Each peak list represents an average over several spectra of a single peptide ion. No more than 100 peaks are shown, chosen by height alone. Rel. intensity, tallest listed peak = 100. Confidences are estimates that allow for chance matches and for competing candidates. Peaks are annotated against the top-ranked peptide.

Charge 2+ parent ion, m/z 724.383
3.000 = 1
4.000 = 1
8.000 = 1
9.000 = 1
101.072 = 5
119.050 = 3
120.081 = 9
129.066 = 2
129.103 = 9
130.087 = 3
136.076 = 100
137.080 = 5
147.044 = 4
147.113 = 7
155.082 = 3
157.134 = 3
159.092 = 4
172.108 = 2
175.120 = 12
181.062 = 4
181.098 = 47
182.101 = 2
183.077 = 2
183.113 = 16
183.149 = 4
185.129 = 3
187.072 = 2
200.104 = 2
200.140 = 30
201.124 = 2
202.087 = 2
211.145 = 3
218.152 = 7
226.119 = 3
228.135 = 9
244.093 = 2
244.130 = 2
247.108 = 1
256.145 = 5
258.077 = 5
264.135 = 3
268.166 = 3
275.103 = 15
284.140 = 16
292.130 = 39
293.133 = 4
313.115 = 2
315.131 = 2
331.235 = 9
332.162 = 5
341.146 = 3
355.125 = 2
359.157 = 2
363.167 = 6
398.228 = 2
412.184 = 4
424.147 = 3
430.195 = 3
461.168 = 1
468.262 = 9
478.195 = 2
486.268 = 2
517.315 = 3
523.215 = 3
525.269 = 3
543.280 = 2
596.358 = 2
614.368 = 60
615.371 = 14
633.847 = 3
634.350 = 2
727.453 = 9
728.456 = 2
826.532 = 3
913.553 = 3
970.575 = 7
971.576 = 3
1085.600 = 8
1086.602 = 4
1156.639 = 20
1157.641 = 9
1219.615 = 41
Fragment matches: y1 +K 147.11, y2 +A 218.15, y3 +L 331.24, y4 +W 517.32, y5 +P 614.37, y6 +I 727.45, y8 +SV 913.55, y9 +G 970.58, y10 +D 1085.60, y11 +A 1156.64, b2 +YQ 292.13, b3 +A 363.17, b4 +D 478.20, y1-H2O 129.10, y1-NH3 130.09, y2-H2O 200.14, y2-NH3 201.12, y12-H2O^2+ 633.85, b2-NH3 275.10, b4-NH3 461.17, a2 264.14, internal LA-CO 157.13, internal QA-CO 172.11, internal IP-CO 183.15, internal LA 185.13, internal AD 187.07, internal QA 200.10, internal IP 211.15, internal GSV-H2O 226.12, internal ADG 244.09, internal GSV 244.13, internal PW-CO 256.15, internal PW 284.14, internal QAD 315.13, internal DGSV 359.16, internal PWLA 468.26, Imm-Q 101.07, Imm-Y 136.08, Imm-W 159.09, Imm-Y M+1 137.08, b2 M+1 293.13, y5 M+1 615.37, y12-H2O^2+ M+1 634.35, y6 M+1 728.46, y9 M+1 971.58, y10 M+1 1086.60, y11 M+1 1157.64
Possible sequences:
#1 YQADGSVIPWLAK | secure, 99%
PTMs: none
Molecular formula: C68H102N16O19
Order taken from the database: Y1-Q2, S6-V7

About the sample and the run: The origin of the sample is Escherichia coli. Fragmentation mode: HCD.